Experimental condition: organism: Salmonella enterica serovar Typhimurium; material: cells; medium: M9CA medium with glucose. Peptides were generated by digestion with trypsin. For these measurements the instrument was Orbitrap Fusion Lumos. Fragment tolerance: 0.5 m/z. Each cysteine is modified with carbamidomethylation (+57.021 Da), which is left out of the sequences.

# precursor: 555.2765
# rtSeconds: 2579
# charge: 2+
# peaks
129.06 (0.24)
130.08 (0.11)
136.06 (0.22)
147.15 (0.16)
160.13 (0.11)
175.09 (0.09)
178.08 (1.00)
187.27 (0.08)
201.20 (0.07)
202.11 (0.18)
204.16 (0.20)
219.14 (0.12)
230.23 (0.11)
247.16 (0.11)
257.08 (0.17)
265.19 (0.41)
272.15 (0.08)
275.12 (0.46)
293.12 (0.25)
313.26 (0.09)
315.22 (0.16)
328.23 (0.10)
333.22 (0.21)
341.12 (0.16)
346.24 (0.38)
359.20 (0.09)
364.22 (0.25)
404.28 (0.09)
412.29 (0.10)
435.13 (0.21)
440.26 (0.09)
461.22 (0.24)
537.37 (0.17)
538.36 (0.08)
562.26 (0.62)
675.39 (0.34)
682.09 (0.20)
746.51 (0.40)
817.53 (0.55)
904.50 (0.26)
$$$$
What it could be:
* (+42.01)-YSAAITGAEGK [85%]
Modified residues: acetylation on the N-terminus; Chemical formula: C48H76N12O18; Monoisotopic mass: 1108.5401 Da; Error: -1.4 ppm; Matched intensity: 75%; Bond coverage: 10 of 10; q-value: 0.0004; Precursor neutral mass: 1108.538 Da; Stretches of unproven order: none
Ions assigned:
y_1-H2O 129.06
immonium Y 136.06
y_1 147.15
a_1 178.08
y_2-NH3 187.27
y_2 204.16
a_2 265.19
b_2-H2O 275.12
b_2 293.12
y_3-H2O 315.22
y_3 333.22
b_3-H2O 346.24
b_3 364.22
y_4 404.28
b_4 435.13
y_5 461.22
y_6 562.26
y_7 675.39
y_8 746.51
y_9 817.53
y_10 904.50